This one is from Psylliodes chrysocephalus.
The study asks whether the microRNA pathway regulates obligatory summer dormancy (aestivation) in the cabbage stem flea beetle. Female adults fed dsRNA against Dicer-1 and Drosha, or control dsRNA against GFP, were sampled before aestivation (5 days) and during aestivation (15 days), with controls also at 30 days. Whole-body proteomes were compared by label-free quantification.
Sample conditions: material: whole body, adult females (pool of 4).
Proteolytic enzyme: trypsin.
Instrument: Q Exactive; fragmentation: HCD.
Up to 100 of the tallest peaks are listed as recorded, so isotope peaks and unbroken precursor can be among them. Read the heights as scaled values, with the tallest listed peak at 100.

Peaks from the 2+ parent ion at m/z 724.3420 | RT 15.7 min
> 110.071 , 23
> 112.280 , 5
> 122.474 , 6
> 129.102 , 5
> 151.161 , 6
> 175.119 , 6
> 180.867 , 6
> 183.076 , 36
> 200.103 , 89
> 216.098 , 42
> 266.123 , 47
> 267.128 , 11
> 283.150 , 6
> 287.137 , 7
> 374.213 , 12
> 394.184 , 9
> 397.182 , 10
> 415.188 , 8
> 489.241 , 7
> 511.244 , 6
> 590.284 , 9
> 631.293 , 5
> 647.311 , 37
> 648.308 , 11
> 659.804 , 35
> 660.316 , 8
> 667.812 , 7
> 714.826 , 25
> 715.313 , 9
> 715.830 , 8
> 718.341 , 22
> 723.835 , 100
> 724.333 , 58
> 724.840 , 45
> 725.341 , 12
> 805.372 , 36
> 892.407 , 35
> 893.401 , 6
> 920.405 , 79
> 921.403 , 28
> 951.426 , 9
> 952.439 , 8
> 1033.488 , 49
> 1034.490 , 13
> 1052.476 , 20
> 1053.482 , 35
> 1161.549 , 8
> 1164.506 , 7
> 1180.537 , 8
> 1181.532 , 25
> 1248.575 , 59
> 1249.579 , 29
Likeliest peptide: AQSQLS(+27.99)SAGTDQAR (good, 90%)
Elemental formula: C56H94N20O25
Explained intensity: 50%
Backbone bonds with an ion: 11 of 13
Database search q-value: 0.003
Organism: Psylliodes chrysocephalus
Precursor neutral mass: 1446.669 Da
Stretches of unproven order: A1-Q2, Q12-A13
Fragment matches:
  175.119 y1
  183.076 b2-NH3
  200.103 b2
  216.098 QS internal
  287.137 b3
  374.213 y3
  394.184 y8-H2O²⁺
  397.182 b4-H2O
  415.188 b4
  489.241 y4
  511.244 b5-NH3
  590.284 y5
  647.311 y6
  718.341 y7
  805.372 y8
  920.405 y9
  921.403 y9 13C
  1033.488 y10
  1034.490 y10 13C
  1161.549 y11
  1248.575 y12
  1249.579 y12 13C